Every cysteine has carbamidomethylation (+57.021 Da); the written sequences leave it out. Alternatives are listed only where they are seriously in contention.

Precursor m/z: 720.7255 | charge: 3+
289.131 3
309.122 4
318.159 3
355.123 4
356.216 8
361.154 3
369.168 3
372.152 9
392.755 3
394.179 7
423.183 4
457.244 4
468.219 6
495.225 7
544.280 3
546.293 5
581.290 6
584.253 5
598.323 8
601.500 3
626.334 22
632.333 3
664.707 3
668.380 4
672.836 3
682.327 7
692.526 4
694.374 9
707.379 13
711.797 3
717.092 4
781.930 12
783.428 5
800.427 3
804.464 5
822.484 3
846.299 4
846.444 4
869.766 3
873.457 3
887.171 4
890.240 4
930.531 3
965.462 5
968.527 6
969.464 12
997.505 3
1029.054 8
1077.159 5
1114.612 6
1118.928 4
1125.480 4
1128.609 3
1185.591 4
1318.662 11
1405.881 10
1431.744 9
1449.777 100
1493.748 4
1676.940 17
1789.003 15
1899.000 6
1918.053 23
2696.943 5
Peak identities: 394.179 (y3 +SCK), 495.225 (y4 +T), 707.379 (y6 +VL), 1114.612 (y9 +FFI), 626.334 (y10^2 +H), 1449.777 (y12 +PT), 781.930 (y13^2 +I), 1789.003 (y15 +IL), 1918.053 (y16 +E), 372.152 (b3 +NQE), 598.323 (b5 +IL), 1431.744 (y12-H2O), 355.123 (b3-NH3), 581.290 (b5-NH3), 694.374 (b6-NH3)
Candidate: NQEILIPTHFFIVLTSCK
Assignment confidence: almost certain, 99%
Other candidates: none found
Chemical formula: C100H158N24O27S
Calculated mass: 2159.1449 Da
Bonds covered: 9 of 17
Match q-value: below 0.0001
Protein match: Ectonucleotide pyrophosphatase/phosphodiesterase family member 1 (ENPP1, P22413)
Position in protein: 822-839
Observed mass: 2159.155 Da

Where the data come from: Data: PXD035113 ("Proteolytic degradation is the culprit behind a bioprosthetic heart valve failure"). The sample analysed here came from Homo sapiens. The digesting enzyme was trypsin. Spectrometer: maXis.